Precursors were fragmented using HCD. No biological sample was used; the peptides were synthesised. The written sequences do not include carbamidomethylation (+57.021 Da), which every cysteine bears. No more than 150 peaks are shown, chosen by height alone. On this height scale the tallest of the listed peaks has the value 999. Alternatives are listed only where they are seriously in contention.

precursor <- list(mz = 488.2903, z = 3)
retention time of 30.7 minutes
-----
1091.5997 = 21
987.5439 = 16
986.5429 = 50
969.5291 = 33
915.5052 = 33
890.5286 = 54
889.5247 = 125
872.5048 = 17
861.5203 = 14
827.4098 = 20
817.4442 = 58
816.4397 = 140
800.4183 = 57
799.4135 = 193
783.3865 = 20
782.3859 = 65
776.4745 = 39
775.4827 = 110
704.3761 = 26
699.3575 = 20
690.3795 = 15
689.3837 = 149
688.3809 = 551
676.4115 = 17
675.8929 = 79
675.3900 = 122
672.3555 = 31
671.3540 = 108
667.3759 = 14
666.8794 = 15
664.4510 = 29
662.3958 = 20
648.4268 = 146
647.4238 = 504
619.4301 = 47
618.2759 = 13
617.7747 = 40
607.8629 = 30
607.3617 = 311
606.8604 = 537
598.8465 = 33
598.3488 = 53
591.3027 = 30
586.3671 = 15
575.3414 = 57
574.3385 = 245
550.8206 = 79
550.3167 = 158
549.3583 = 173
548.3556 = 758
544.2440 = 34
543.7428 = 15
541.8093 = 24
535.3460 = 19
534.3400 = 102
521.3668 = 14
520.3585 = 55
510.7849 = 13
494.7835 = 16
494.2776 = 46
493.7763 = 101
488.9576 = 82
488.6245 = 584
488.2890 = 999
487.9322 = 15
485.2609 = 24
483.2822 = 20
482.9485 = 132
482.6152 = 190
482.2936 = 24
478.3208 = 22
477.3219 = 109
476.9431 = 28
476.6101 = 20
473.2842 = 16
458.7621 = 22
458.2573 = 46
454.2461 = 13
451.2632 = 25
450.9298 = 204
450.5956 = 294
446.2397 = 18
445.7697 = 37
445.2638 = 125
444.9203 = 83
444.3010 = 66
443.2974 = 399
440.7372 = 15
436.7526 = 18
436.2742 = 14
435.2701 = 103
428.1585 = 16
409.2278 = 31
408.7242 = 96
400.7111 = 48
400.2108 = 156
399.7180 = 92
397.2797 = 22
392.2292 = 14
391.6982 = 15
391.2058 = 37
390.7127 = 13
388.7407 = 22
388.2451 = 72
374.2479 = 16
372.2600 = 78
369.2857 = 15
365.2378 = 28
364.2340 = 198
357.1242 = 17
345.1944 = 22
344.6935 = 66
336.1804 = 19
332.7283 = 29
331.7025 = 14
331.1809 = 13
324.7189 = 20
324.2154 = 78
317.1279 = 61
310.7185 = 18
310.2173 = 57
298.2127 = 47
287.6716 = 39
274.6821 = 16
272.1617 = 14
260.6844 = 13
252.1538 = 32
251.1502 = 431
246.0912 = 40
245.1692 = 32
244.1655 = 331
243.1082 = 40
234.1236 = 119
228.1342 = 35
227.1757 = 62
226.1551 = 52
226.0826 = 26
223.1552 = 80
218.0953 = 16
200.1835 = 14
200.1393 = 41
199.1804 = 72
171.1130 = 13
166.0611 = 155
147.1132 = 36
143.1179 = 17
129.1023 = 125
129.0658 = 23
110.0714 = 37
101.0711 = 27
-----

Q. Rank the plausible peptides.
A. IHLLAVQNMAKPK
Confidence: very strong
Runners-up: none in contention

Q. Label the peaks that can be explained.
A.
y1	147.11
y2	244.17
y3	372.26
y4	443.30
y5	574.34
y5^2+	287.67
y6	688.38
y6^2+	344.69
y7	816.44
y7^2+	408.72
y8	915.51
y8^2+	458.26
y9	986.54
y9^2+	493.78
y10^2+	550.32
y11^2+	606.86
y12^2+	675.39
y12^3+	450.60
b2	251.15
b3	364.23
b4	477.32
b5	548.36
b5^2+	274.68
b6	647.42
b6^2+	324.22
b7	775.48
b7^2+	388.25
b8	889.52
b8^2+	445.26
b9^2+	510.78
b10	1091.60
y1-H2O	129.10
y2-H2O	226.16
y6-NH3	671.35
y6-NH3^2+	336.18
y7-NH3	799.41
y7-NH3^2+	400.21
y9-NH3^2+	485.26
y10-NH3^2+	541.81
y11-NH3^2+	598.35
y12-NH3^2+	666.88
b8-NH3	872.50
b8-NH3^2+	436.75
a2	223.16
a5	520.36
a6	619.43
parent-NH3^3+	482.62
parent^3+	488.29
int. AV-CO	143.12
int. AV	171.11
int. LL-CO	199.18
int. AK	200.14
int. NM-CO	218.10
int. LL	227.18
int. VQ	228.13
int. QN	243.11
int. NM	246.09
int. LLA	298.21
int. NMA	317.13
int. MAK	331.18
int. LLAV	397.28
int. HLLA	435.27
Imm-Q	101.07
Imm-H	110.07
int. LL-CO M+1	200.18
y2 M+1	245.17
b2 M+1	252.15
b6^2+ M+1	324.72
y6^2+ M+1	345.19
b3 M+1	365.24
y7-NH3^2+ M+1	400.71
y7^2+ M+1	409.23
int. HLLA M+1	436.27
y4 M+1	444.30
b8^2+ M+1	445.77
y12^3+ M+1	450.93
y12^3+ M+2	451.26
y8^2+ M+1	458.76
b4 M+1	478.32
parent-NH3^3+ M+1	482.95
parent-NH3^3+ M+2	483.28
parent^3+ M+1	488.62
parent^3+ M+2	488.96
y9^2+ M+1	494.28
y9^2+ M+2	494.78
a5 M+1	521.37
b5 M+1	549.36
y10^2+ M+1	550.82
y5 M+1	575.34
y11-NH3^2+ M+1	598.85
y11^2+ M+1	607.36
y11^2+ M+2	607.86
b6 M+1	648.43
y12-NH3^2+ M+1	667.38
y6-NH3 M+1	672.36
y12^2+ M+1	675.89
y6 M+1	689.38
y7-NH3 M+1	800.42
y7 M+1	817.44
b8 M+1	890.53
y9 M+1	987.54